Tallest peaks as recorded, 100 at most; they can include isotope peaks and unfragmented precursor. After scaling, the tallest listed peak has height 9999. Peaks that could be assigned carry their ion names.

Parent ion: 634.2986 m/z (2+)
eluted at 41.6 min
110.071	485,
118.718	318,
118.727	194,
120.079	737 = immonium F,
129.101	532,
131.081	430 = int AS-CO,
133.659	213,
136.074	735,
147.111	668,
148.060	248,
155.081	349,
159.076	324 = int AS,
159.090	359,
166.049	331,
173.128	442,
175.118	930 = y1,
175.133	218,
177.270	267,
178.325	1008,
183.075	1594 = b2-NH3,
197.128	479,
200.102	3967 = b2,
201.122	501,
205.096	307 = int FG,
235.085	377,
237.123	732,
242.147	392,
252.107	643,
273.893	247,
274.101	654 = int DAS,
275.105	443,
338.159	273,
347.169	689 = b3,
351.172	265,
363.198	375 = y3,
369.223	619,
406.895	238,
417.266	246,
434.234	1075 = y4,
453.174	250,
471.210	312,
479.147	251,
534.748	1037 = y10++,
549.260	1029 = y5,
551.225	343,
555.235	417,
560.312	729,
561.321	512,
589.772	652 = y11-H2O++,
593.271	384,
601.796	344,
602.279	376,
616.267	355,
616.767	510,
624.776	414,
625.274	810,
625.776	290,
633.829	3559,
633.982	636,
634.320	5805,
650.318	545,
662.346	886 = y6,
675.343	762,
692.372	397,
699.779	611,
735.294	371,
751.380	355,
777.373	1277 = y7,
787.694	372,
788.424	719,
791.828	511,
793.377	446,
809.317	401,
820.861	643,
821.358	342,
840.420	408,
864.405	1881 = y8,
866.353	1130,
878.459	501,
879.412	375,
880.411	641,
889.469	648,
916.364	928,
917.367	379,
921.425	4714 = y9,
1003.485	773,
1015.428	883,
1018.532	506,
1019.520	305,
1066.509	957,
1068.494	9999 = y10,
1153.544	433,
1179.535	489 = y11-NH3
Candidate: AQFGSDLDASTR [0.99]
Formula: C52H82N16O21; Theoretical neutral mass: 1266.5840 Da; Precursor mass error: -1.1 ppm; Intensity explained: 43%; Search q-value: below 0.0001; Neutral mass: 1266.583 Da; Specificity: one end was not made by the enzyme

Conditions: Species listed for the study: Yarrowia lipolytica and Rhodotorula toruloides. Sample details: strain: IFO0880; material: cells; method: label-free data-dependent acquisition, Orbitrap Fusion Lumos. The peptides come from proteins digested with trypsin. Fragmentation by HCD.